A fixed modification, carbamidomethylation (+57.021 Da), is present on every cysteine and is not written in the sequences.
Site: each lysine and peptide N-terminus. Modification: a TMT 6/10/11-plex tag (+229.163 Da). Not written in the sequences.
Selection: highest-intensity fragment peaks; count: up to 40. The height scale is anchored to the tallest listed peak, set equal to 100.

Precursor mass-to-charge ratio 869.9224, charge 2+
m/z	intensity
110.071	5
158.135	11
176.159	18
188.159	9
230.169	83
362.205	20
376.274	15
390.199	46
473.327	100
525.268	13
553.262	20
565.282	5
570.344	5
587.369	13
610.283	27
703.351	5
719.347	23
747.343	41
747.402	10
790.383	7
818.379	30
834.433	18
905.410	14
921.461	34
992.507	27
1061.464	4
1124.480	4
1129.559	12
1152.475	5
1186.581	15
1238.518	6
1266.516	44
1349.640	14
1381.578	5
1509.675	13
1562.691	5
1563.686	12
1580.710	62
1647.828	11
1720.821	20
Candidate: CYGHASSCNPK
Conf.: 99%
Elemental formula: C67[13C]8H117N19[15N]2O22S2 | Mass error: -1.7 ppm | Cleavages seen: 10 of 10 | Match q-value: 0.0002 | From protein: Laminin subunit beta-1 (NEMVEDRAFT_v1g187372, A7S9X8) | Protein's organism: Nematostella vectensis | Order not shown by the fragments: none
Peak labels: 473.327 is y2; 230.169 is cleaved tag; 390.199 is b1; 1266.516 is b9; 747.343 is b4; 921.461 is y6; 818.379 is b5; 992.507 is y7; 610.283 is b3; 719.347 is a4; 362.205 is a1; 553.262 is b2; 834.433 is y5; 376.274 is y1; 1186.581 is y9; 1349.640 is y10; 905.410 is b6; 587.369 is y3; 525.268 is a2; 1129.559 is y8; 747.402 is y4; 790.383 is a5; 1238.518 is a9; 1152.475 is b8; 565.282 is y8^2+; 110.071 is immonium H; 570.344 is y3-NH3; 1124.480 is a8

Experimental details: Species of origin: Nematostella vectensis. Sample details: material: decellularized mesoglea (extracellular matrix). Proteolytic enzyme: trypsin. Instrument of acquisition: Q Exactive.